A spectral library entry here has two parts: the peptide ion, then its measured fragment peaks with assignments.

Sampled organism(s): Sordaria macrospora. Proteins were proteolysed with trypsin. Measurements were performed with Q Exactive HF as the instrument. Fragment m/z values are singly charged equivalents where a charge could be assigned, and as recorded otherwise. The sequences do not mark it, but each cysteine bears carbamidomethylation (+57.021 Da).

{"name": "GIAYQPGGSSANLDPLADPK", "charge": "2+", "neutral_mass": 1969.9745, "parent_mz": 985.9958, "peakList": [[136.076,124,"imm Y"],[143.118,65,"a2"],[147.113,19,"y1"],[171.113,112,"b2"],[181.097,32],[186.088,13,"internal AN"],[197.128,25],[207.113,109,"internal AY-CO"],[226.155,23,"y2-H2O"],[235.108,85,"internal AY"],[242.150,310,"b3"],[244.166,286,"y2"],[252.134,22],[275.103,14],[282.146,34],[289.155,16],[292.129,130,"internal YQ"],[299.133,11,"internal PGGS"],[299.171,33,"internal ANL"],[325.186,17],[352.198,14],[353.182,59],[359.192,27,"y3"],[360.191,44],[363.166,69,"internal AYQ"],[370.208,44],[377.147,22],[377.218,109,"a4"],[397.208,112,"internal DPLA"],[405.213,106,"b4"],[410.165,18],[417.215,24],[420.187,98],[422.241,33],[430.228,36,"y4"],[479.190,13],[487.267,10],[488.249,45],[505.277,72,"a5"],[512.237,14],[515.260,14,"b5-H2O"],[516.249,20,"b5-NH3"],[533.272,34,"b5"],[554.218,15],[571.248,14],[640.367,464,"y6"],[667.306,13],[684.332,42],[739.364,22],[755.393,73,"y7"],[781.344,20],[795.363,20],[799.359,293],[847.901,13],[868.490,23],[897.427,14],[909.413,16],[914.429,13],[982.518,49,"y9"],[1009.489,22],[1053.556,37,"y10"],[1080.529,33],[1098.504,16],[1140.581,55,"y11"],[1177.541,27],[1195.558,591],[1227.614,27,"y12"],[1284.648,33,"y13"],[1285.626,14],[1305.602,17],[1323.608,17],[1341.662,51,"y14"],[1420.693,60,"y15-H2O"],[1438.717,999,"y15"],[1548.772,79,"y16-H2O"],[1549.755,34,"y16-NH3"],[1550.737,12]]}
Certainty: confident

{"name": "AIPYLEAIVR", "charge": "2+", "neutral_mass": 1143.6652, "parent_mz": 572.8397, "peakList": [[84.045,34,"imm E-H2O"],[84.081,38],[86.097,492,"imm L/I"],[110.071,22],[120.081,159],[129.103,52],[130.087,21],[136.076,140,"imm Y"],[141.102,11],[143.118,26],[147.112,32],[157.134,311,"a2"],[159.092,67],[170.060,10],[171.112,11],[173.128,35],[175.119,93,"y1"],[183.150,43,"internal IP-CO"],[185.128,94,"b2"],[185.164,12],[187.144,34],[197.130,12],[199.180,63],[201.124,56],[207.112,12],[211.144,25,"internal IP"],[215.139,30,"internal LE-CO"],[219.149,48],[227.176,45],[229.118,42],[233.129,456,"internal PY-CO"],[235.108,13],[243.134,25,"internal LE"],[249.159,22],[261.123,317,"internal PY"],[268.165,20],[272.172,26],[288.202,23],[300.155,24],[374.207,68,"internal IPY"],[387.273,28,"y3"],[414.269,24],[458.308,147,"y4"],[460.242,34],[503.249,31,"internal PYLE"],[530.267,11],[532.321,26],[587.253,10],[587.352,271,"y5"],[643.351,12],[661.363,11],[700.436,656,"y6"],[729.424,11],[745.862,47],[746.352,43],[747.334,13],[863.500,401,"y7"],[960.552,999,"y8"],[1377.614,45]]}
Certainty: confident